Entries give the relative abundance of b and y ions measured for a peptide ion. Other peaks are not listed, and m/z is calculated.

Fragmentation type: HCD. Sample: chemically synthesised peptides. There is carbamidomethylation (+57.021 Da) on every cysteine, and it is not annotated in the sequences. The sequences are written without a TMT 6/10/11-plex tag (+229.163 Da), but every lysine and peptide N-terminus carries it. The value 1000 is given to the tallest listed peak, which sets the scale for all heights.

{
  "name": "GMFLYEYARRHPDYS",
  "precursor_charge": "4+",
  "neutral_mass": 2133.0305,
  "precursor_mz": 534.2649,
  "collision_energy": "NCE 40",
  "productMz": [970.491, 841.448, 785.376, 774.353, 758.900, 728.834, 678.385, 647.302, 622.649, 618.252, 582.781, 565.301, 501.249, 481.193, 418.232, 287.192, 269.113, 106.050],
  "rel": [10, 20, 80, 20, 10, 500, 220, 260, 160, 20, 190, 1000, 20, 80, 950, 230, 50, 70],
  "assignment": ["b6", "b5", "y12(2+)", "y6", "b10(2+)", "y11(2+)", "b4", "y10(2+)", "b13(3+)", "y5", "y9(2+)", "b3", "y8(2+)", "y4", "b2", "b1", "y2", "y1"]
}

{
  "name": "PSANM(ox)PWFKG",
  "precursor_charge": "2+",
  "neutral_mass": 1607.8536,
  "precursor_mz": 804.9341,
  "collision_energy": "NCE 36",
  "productMz": [1282.645, 1195.613, 1176.571, 1124.576, 1029.503, 1010.533, 863.498, 843.423, 767.418, 766.445, 746.370, 599.335, 580.366, 485.292, 433.297, 414.255, 327.223],
  "rel": [20, 20, 20, 30, 20, 20, 1000, 10, 110, 110, 240, 820, 530, 420, 630, 410, 40],
  "assignment": ["y9", "y8", "b8", "y7", "b7", "y6", "y5", "b6", "b9(2+)", "y4", "b5", "b4", "y3", "b3", "y2", "b2", "b1"]
}

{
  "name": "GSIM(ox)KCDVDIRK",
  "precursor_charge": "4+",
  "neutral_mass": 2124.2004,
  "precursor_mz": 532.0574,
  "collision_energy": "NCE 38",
  "productMz": [740.881, 634.343, 633.833, 487.308, 430.282, 376.276, 323.234],
  "rel": [50, 20, 20, 10, 80, 40, 1000],
  "assignment": ["b9(2+)", "b4", "b7(2+)", "b3", "y5(2+)", "y1", "y3(2+)"]
}